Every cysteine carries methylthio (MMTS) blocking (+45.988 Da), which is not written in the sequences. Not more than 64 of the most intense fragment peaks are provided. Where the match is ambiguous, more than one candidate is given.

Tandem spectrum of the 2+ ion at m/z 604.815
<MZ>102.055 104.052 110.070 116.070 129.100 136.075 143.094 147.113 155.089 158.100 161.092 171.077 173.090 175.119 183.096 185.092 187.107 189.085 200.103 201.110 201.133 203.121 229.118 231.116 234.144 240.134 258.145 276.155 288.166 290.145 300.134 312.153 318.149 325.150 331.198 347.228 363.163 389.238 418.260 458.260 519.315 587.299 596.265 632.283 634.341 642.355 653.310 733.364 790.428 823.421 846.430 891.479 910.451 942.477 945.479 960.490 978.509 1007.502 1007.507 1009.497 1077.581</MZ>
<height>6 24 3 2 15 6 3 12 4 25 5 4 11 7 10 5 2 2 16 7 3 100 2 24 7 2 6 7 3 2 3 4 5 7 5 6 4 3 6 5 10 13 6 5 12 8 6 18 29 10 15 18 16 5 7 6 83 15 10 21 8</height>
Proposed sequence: MVSTGVDTALSK
Chance of being right: 99%
Could also be: nothing close
Formula: C50H89N13O19S
Calculated monoisotopic mass: 1207.6118 Da
Share of listed intensity explained: 55%
Order not fixed by the main ion series: G5-V6, T8-A9
Marked peaks: Imm-M at 104.052; y1 at 147.113; int(ST-CO) at 161.092; int(ST-H2O) at 171.077; int(TA) at 173.090; int(VS) at 187.107; int(ST) at 189.085; a2 at 203.121; b2 at 231.116; y2 at 234.144; int(TGV-H2O) at 240.134; int(TGV) at 258.145; b3-H2O at 300.134; b3 at 318.149; y3 at 347.228; y5 at 519.315; y6 at 634.341; y8 at 790.428; y9 at 891.479; y10-H2O at 960.490; y10 at 978.509; y11 at 1077.581

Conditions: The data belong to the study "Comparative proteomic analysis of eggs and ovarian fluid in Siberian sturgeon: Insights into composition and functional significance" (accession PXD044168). Species: Acipenser baerii. Comparative proteomic study of eggs and ovarian fluid collected from the same five hormonally stimulated Siberian sturgeon females in the spawning season. The aim was to characterise the protein composition of both materials and identify differentially abundant proteins and their functions. Proteins were subjected to digestion with trypsin. These spectra were measured on Orbitrap Exploris 480.